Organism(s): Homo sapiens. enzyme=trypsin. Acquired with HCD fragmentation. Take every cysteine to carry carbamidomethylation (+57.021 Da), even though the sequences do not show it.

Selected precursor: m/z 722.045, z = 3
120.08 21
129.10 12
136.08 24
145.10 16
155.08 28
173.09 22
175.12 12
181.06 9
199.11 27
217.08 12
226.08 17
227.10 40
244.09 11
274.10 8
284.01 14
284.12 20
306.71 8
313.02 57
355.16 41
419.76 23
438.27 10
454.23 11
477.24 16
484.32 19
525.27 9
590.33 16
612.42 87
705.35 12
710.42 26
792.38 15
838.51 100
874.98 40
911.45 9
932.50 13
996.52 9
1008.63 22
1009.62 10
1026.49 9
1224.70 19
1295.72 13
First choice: ATENPEQVASEGLPEPVLRK (90%)
Formula: C93H154N26O33; Theoretical neutral mass: 2163.1172 Da; Bond coverage: 6 of 19; Protein match: Large ribosomal subunit protein uL4m (MRPL4, Q9BYD3); Position in protein: 31-50; Precursor neutral mass: 2163.113 Da; Order not shown by the fragments: A1-T2, E3-N4, P5-V8, S10-L13, P14-E15, P16-K20
Assignments: y7 at 838.51, y5 at 612.42, internal-PEQ at 355.16, y16++ at 874.98, internal-PE at 227.10, b2-H2O at 155.08, internal-PE-CO at 199.11, y7++ at 419.76, b2 at 173.09, b3-H2O at 284.12, y11 at 1224.70, internal-EN-H2O at 226.08, a2 at 145.10, y12 at 1295.72, y1-H2O at 129.10, internal-SE at 217.08, internal-PEQV at 454.23, internal-EN at 244.09, y18++ at 996.52, internal-PEQVA at 525.27, internal-SEG at 274.10, y5++ at 306.71